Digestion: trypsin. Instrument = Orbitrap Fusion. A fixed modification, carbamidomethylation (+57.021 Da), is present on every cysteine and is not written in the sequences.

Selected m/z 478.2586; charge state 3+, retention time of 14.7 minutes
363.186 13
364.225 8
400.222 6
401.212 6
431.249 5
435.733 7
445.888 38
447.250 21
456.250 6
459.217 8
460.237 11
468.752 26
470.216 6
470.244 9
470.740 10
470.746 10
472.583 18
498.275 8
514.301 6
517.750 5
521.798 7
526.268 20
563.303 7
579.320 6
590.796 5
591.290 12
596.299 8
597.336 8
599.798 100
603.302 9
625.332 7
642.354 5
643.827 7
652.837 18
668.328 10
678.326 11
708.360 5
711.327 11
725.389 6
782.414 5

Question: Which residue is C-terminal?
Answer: K = lysine.

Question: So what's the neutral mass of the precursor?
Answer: Take the m/z, subtract 1.00728, multiply what remains by 3, and you get 1431.754 Da.

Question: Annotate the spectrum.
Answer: 363.186 = y3, 563.303 = y5, 678.326 = y6, 603.302 = y10++, 652.837 = y11++, 642.354 = b5, 435.733 = b7++, 643.827 = b11++, 625.332 = b5-NH3, 470.244 = b8-H2O++, 470.740 = b8-NH3++, 472.583 = precursor-NH3+++, 470.746 = b8-H2O++ isotope

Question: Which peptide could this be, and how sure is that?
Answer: KVREEIDSLSEK
P(correct): 99%